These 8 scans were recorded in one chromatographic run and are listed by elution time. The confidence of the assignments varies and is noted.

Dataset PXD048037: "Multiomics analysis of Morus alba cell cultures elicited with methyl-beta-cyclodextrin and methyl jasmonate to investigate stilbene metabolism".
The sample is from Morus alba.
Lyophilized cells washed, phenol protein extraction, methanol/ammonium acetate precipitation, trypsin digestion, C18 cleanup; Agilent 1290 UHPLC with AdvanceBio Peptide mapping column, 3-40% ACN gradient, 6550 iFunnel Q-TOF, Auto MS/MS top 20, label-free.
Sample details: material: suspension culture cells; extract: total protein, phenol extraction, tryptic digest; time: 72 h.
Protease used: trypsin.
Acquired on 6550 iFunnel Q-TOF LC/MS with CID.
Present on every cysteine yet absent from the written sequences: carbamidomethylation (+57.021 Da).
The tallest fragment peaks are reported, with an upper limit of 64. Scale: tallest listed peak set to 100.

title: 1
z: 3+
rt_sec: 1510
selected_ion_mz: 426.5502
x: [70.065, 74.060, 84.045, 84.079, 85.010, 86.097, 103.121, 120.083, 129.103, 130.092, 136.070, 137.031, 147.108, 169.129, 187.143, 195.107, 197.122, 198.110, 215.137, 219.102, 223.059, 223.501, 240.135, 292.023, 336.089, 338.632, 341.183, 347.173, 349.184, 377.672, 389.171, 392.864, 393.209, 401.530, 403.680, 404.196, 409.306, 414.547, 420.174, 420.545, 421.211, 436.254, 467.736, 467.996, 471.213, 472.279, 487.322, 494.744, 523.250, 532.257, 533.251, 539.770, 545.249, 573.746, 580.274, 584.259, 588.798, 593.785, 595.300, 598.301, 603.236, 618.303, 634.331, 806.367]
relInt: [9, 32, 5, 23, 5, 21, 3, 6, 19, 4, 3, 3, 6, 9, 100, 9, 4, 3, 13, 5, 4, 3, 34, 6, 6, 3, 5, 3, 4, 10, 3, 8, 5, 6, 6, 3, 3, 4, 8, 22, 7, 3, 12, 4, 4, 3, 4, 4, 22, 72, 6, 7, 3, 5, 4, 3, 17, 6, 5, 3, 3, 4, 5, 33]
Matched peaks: 70.07 -> Imm-P, 74.06 -> y1^2+, 84.05 -> Imm-E-18, 84.08 -> Imm-K-17, 86.10 -> Imm-L/I, 120.08 -> Imm-F, 129.10 -> y1-18, 187.14 -> a2, 215.14 -> b2, 341.18 -> int KPD, 403.68 -> y8^2+, 420.55 -> prec-18^3+, 467.74 -> y9^2+, 472.28 -> b4, 523.25 -> y10-18^2+, 532.26 -> y10^2+, 588.80 -> y11^2+, 603.24 -> int PDGGEF, 806.37 -> y8
Best candidate: TLEKPDGGEFGK
Probability correct: 0.90
Chemical formula: C56H88N14O20
Monoisotopic mass: 1276.6299 Da

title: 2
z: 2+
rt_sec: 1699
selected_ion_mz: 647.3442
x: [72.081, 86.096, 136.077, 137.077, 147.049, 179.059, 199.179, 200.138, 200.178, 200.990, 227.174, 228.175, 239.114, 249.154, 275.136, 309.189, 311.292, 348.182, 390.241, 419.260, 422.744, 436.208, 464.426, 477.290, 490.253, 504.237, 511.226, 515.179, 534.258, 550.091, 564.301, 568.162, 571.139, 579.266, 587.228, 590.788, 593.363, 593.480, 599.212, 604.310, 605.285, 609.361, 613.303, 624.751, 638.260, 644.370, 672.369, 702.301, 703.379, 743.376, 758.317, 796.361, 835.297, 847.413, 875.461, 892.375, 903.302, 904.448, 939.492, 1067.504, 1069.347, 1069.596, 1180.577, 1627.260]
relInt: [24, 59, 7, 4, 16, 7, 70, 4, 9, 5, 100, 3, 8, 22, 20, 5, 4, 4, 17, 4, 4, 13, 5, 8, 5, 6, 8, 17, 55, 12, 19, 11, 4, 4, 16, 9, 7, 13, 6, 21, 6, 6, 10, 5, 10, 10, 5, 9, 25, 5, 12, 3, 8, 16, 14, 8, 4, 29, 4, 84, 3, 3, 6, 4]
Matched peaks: 72.08 -> Imm-V, 86.10 -> Imm-L/I, 136.08 -> Imm-Y, 199.18 -> a2, 227.17 -> b2, 348.18 -> y3, 390.24 -> b3, 490.25 -> y5, 534.26 -> y11^2+, 604.31 -> y6, 672.37 -> b7-18, 703.38 -> y7, 847.41 -> y9, 875.46 -> b9, 904.45 -> y10, 1067.50 -> y11, 1180.58 -> y12
Best candidate: IIYGGSVNAANSK
Probability correct: 0.99
Chemical formula: C56H92N16O19
Monoisotopic mass: 1292.6725 Da

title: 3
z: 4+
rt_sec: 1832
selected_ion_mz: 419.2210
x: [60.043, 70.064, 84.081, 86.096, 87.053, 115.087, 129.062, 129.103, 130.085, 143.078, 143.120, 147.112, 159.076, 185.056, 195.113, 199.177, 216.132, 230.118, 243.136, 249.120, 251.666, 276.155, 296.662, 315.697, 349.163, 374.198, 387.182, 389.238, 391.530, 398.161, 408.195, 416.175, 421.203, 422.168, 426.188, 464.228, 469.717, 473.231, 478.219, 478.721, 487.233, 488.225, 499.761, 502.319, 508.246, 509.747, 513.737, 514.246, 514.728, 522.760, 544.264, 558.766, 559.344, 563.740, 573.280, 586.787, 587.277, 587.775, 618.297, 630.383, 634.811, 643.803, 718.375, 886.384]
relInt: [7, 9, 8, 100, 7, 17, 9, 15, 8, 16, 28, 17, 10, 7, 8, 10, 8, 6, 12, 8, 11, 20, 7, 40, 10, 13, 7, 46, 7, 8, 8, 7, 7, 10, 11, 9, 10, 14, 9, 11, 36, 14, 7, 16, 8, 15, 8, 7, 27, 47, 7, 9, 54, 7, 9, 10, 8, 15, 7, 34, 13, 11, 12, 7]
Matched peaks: 60.04 -> Imm-S, 84.08 -> Imm-K-17, 86.10 -> Imm-L/I, 129.10 -> y1-18, 130.09 -> y1-17, 147.11 -> y1, 159.08 -> int AS, 251.67 -> y4^2+, 276.16 -> y2, 315.70 -> y6^2+, 387.18 -> b3, 389.24 -> y3, 391.53 -> b12^3+, 408.20 -> b7^2+, 478.22 -> b9-18^2+, 478.72 -> b9-17^2+, 487.23 -> b9^2+, 502.32 -> y4, 513.74 -> b10-18^2+, 514.25 -> b10-17^2+, 522.76 -> b10^2+, 559.34 -> y5, 586.79 -> b12^2+, 630.38 -> y6, 634.81 -> b13-17^2+
Best candidate: KEENKDASAAAGLLEK
Probability correct: 0.90
Chemical formula: C70H120N20O27
Monoisotopic mass: 1672.8632 Da

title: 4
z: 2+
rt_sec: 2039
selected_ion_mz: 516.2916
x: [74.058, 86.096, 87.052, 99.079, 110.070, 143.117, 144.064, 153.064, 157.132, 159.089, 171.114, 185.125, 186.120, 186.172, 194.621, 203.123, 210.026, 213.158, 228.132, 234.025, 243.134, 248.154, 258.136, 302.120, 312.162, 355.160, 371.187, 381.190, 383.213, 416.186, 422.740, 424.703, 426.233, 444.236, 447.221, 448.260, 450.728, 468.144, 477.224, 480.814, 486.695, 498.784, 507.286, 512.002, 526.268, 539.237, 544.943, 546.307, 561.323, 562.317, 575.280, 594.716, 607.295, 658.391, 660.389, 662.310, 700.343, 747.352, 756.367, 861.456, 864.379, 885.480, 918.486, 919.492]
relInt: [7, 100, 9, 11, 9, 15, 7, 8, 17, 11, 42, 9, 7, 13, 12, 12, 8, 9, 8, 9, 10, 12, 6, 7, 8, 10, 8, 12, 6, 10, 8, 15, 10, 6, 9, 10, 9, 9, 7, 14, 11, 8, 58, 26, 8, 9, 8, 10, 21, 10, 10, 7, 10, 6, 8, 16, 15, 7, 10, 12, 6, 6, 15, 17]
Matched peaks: 74.06 -> Imm-T, 86.10 -> Imm-L/I, 143.12 -> a2, 171.11 -> b2, 355.16 -> b4-17, 507.29 -> prec-18^2+, 561.32 -> y5, 660.39 -> y6, 861.46 -> y8, 885.48 -> b9, 918.49 -> y9, 919.49 -> y9 M+1
Best candidate: LGSNVLEATK
Probability correct: 0.99
Chemical formula: C44H78N12O16
Monoisotopic mass: 1030.5659 Da

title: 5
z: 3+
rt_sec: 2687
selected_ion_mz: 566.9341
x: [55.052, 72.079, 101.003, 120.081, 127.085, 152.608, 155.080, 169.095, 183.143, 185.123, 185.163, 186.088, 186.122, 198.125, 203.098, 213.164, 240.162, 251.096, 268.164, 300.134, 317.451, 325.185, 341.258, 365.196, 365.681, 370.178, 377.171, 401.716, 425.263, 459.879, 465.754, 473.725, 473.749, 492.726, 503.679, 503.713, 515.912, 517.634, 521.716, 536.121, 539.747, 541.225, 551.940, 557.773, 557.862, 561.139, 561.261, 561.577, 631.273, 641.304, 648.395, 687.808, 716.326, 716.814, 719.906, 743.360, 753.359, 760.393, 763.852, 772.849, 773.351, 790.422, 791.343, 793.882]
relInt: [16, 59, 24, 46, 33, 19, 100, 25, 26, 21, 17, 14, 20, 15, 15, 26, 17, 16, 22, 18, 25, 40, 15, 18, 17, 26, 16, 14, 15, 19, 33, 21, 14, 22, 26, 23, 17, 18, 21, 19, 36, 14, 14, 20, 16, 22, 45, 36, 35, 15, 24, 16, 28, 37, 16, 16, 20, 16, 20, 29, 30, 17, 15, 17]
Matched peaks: 72.08 -> Imm-V, 120.08 -> Imm-F, 127.09 -> a2, 155.08 -> b2, 268.16 -> b3, 325.19 -> b4, 492.73 -> y8-17^2+, 561.26 -> prec-17^3+, 641.30 -> int PLGNCV, 687.81 -> y11^2+, 716.33 -> y12^2+, 753.36 -> y6, 763.85 -> y13-18^2+, 772.85 -> y13^2+, 773.35 -> y13^2+ M+1
Best candidate: GPLGNCVFTGDYDRK
Probability correct: 0.80

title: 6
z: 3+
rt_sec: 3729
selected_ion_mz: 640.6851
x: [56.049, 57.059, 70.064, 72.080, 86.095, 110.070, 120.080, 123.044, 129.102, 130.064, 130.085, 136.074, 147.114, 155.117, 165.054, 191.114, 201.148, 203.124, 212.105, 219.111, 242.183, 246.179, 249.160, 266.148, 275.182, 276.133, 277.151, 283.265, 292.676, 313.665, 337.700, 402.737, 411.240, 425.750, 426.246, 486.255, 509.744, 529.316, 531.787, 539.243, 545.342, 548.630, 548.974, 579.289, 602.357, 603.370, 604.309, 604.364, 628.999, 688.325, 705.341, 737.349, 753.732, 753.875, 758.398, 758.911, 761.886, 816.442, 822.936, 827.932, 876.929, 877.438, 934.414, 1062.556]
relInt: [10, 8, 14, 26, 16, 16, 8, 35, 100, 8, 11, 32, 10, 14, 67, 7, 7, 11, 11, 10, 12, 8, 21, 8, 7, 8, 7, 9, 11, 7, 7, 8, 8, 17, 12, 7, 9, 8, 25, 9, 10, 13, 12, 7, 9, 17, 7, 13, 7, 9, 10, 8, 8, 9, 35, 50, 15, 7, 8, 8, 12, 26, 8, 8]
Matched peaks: 70.06 -> Imm-P, 72.08 -> Imm-V, 86.10 -> Imm-L/I, 110.07 -> Imm-H, 129.10 -> y1-18, 130.09 -> y1-17, 136.07 -> Imm-Y, 147.11 -> y1, 246.18 -> y2, 249.16 -> a2, 277.15 -> b2, 425.75 -> y7^2+, 529.32 -> y4, 531.79 -> y9^2+, 548.63 -> y14^3+, 604.31 -> b10^2+, 758.40 -> y13^2+, 1062.56 -> y9
Best candidate: YLKPNLEPDHIAPWVK
Probability correct: 0.99
Chemical formula: C92H138N22O23
Monoisotopic mass: 1919.0305 Da

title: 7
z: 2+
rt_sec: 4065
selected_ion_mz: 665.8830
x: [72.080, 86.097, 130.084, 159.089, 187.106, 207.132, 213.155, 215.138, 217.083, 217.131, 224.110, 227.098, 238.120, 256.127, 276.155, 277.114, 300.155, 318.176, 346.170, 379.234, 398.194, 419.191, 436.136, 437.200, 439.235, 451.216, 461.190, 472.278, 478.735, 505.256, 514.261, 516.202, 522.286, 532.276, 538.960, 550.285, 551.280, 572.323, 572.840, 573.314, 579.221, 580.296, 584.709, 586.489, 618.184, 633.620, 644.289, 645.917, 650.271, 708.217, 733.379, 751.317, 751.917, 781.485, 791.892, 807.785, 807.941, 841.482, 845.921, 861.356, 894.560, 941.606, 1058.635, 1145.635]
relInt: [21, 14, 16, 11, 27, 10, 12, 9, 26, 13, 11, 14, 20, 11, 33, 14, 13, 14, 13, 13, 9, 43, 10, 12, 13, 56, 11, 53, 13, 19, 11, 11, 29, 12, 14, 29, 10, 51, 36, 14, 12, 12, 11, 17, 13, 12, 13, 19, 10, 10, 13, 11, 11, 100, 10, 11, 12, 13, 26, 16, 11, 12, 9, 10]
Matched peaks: 72.08 -> Imm-V, 86.10 -> Imm-L/I, 130.08 -> y1-17, 187.11 -> b2, 256.13 -> b3-18, 276.16 -> y2, 419.19 -> b4-18, 437.20 -> b4, 451.22 -> int SSYL, 472.28 -> y4, 532.28 -> b5-18, 550.29 -> b5, 572.84 -> y10^2+, 781.49 -> y7, 841.48 -> b8-18, 894.56 -> y8
Best candidate: VSSYLPLVPVEK
Probability correct: 0.90
Chemical formula: C63H103N13O18
Monoisotopic mass: 1329.7544 Da

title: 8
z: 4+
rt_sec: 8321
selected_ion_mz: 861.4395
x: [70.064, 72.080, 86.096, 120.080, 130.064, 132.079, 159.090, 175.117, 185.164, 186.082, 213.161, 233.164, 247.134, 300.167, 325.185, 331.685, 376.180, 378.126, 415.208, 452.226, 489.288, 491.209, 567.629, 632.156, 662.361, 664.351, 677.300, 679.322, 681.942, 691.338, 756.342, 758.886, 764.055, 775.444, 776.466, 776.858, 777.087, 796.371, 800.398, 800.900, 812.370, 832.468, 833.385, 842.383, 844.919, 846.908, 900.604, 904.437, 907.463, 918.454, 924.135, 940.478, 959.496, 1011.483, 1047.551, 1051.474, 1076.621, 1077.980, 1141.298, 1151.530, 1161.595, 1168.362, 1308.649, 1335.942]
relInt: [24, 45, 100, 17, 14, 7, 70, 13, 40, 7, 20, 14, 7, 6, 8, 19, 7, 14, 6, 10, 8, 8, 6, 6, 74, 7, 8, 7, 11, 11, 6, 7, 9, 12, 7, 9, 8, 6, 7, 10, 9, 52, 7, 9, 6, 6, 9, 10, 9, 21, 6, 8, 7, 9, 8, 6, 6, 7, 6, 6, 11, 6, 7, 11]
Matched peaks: 70.06 -> Imm-P, 72.08 -> Imm-V, 86.10 -> Imm-L/I, 120.08 -> Imm-F, 159.09 -> Imm-W, 175.12 -> y1, 185.16 -> a2, 213.16 -> b2, 325.19 -> int PIN, 331.69 -> y5^2+, 378.13 -> int FDD, 452.23 -> y3, 662.36 -> y5, 758.89 -> b13^2+, 775.44 -> y6, 800.40 -> b14-18^2+, 800.90 -> b14-18^2+ M+1, 832.47 -> y7, 918.45 -> b16^2+, 959.50 -> b8, 1011.48 -> b17^2+, 1161.60 -> y10, 1308.65 -> y11
Best candidate: VLDFLSFHPESMLTFAWLFDDVGIPINYR
Probability correct: 0.90
Chemical formula: C165H236N36O43S
Monoisotopic mass: 3441.7108 Da